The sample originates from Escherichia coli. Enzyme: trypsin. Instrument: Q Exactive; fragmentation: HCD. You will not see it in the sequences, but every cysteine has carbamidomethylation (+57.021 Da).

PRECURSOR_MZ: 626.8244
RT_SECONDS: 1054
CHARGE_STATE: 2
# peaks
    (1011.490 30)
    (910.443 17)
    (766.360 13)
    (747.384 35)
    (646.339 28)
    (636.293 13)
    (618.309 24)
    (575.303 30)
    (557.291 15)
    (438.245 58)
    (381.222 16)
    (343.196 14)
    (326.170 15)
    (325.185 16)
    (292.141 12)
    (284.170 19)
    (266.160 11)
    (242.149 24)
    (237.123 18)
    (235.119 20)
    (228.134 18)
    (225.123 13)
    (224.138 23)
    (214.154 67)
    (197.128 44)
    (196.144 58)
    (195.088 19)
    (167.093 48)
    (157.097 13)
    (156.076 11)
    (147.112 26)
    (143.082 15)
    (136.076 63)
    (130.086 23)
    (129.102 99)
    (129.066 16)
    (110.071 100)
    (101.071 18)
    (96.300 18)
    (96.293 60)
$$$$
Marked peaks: y1 +K at 147.11; y2 +H at 284.17; y3 +P at 381.22; y4 +G at 438.25; y5 +H at 575.30; y6 +A at 646.34; y7 +T at 747.38; y8 +Y at 910.44; y9 +T at 1011.49; b2 +QL at 242.15; b3 +T at 343.20; y1-H2O at 129.10; y1-NH3 at 130.09; y2-H2O at 266.16; b2-H2O at 224.14; b2-NH3 at 225.12; b3-H2O at 325.19; b3-NH3 at 326.17; a1 at 101.07; a2 at 214.15; parent-NH3²⁺ at 618.31; internal-HG-CO at 167.09; internal-HG at 195.09; internal-PH at 235.12; internal-HGP at 292.14; immonium H at 110.07; immonium Y at 136.08
ID: QLTYTAHGPHK (0.99)
Modified residues: none; Formula: C56H85N17O16; Share of listed intensity explained: 74%; Bonds covered: 9 of 10; Organism: Escherichia coli; Neutral mass: 1251.634 Da; Order not fixed by the main ion series: Q1-L2